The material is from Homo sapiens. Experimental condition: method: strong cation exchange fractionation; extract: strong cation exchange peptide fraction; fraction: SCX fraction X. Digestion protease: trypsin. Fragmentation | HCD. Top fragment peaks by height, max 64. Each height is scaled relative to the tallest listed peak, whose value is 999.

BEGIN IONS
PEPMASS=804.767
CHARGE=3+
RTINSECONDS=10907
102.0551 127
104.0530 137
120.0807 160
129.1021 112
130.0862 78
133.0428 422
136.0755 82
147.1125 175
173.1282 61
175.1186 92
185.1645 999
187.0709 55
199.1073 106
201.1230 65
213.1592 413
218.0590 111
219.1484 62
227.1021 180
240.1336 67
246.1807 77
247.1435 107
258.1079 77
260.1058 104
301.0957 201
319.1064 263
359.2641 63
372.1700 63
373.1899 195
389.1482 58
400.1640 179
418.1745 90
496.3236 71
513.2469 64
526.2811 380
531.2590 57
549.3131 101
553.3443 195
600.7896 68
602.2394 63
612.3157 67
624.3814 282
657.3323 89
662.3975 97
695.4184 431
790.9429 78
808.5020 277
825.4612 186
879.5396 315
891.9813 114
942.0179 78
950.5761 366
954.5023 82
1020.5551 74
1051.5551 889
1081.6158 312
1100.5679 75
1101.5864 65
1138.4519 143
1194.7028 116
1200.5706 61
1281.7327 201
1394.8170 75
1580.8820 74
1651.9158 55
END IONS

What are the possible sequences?
  IVC(+57.02)GTVMAGELSLMAALAAGHLVK 99%

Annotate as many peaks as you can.
102.0551: imm E; 104.0530: imm M; 129.1021: y1-H2O; 130.0862: y1-NH3; 133.0428: imm C(cam); 147.1125: y1; 173.1282: internal TV-CO; 185.1645: a2; 187.0709: internal GE; 201.1230: internal TV; 213.1592: b2; 218.0590: internal C(+57.02)G; 246.1807: y2; 258.1079: internal AGE; 260.1058: internal VC(+57.02); 301.0957: internal C(+57.02)GT-H2O; 319.1064: internal C(+57.02)GT; 359.2641: y3; 373.1899: b3; 389.1482: internal MAGE; 418.1745: internal VC(+57.02)GT; 496.3236: y4; 513.2469: b5-H2O; 531.2590: b5; 553.3443: y5; 612.3157: b6-H2O; 624.3814: y6; 695.4184: y7; 790.9429: y16²⁺; 808.5020: y8; 879.5396: y9; 891.9813: y18²⁺; 950.5761: y10; 1020.5551: y21²⁺; 1081.6158: y11; 1100.5679: y22²⁺; 1194.7028: y12; 1200.5706: b12-H2O; 1281.7327: y13; 1394.8170: y14; 1580.8820: y16; 1651.9158: y17

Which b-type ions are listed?
b2, b3 and b5.

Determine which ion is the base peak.
You are looking at a2 at m/z 185.1645, which corresponds to the first 2 residues (IV), charge 1+, minus CO.

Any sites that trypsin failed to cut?
No, none.

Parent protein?
3-hydroxy-3-methylglutaryl-coenzyme A reductase (HMGCR, P04035), residues 841 to 864.